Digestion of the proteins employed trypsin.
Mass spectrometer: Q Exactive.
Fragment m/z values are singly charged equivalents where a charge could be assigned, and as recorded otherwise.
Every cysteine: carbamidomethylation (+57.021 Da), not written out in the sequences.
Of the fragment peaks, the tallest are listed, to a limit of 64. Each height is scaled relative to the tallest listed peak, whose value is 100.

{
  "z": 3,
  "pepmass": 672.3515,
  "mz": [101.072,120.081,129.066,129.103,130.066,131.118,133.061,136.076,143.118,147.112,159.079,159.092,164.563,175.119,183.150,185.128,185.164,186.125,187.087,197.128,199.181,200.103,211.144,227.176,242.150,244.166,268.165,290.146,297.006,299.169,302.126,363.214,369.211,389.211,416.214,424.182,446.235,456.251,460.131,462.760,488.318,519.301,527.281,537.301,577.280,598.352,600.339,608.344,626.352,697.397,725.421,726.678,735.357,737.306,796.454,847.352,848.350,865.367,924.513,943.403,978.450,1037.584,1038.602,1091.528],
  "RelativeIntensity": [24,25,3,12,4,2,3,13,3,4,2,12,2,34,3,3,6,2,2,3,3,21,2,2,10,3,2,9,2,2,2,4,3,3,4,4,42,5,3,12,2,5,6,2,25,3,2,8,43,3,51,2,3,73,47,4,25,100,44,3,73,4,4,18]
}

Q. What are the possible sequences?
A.
* VPISASAVAQLLQCMGVDR	98%

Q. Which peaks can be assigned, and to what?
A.
| m/z | ion |
|---|---|
| 175.119 | y1 |
| 290.146 | y2 |
| 389.211 | y3 |
| 446.235 | y4 |
| 577.280 | y5 |
| 737.306 | y6 |
| 865.367 | y7 |
| 978.450 | y8 |
| 1091.528 | y9 |
| 197.128 | b2 |
| 626.352 | b7 |
| 725.421 | b8 |
| 796.454 | b9 |
| 924.513 | b10 |
| 1037.584 | b11 |
| 847.352 | y7-H2O |
| 848.350 | y7-NH3 |
| 424.182 | y7-H2O++ |
| 537.301 | b6-H2O |
| 608.344 | b7-H2O |
| 598.352 | a7 |
| 183.150 | int(PI-CO) |
| 199.181 | int(LL-CO) |
| 200.103 | int(AQ) |
| 211.144 | int(PI) |
| 227.176 | int(LL) |
| 242.150 | int(QL) |
| 299.169 | int(VAQ) |
| 369.211 | int(PISA) |
| 527.281 | int(PISASA) |
| 101.072 | imm Q |

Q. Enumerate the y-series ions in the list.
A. y1, y2, y3, y4, y5, y6, y7, y8 and y9.

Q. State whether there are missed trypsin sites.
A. None were missed.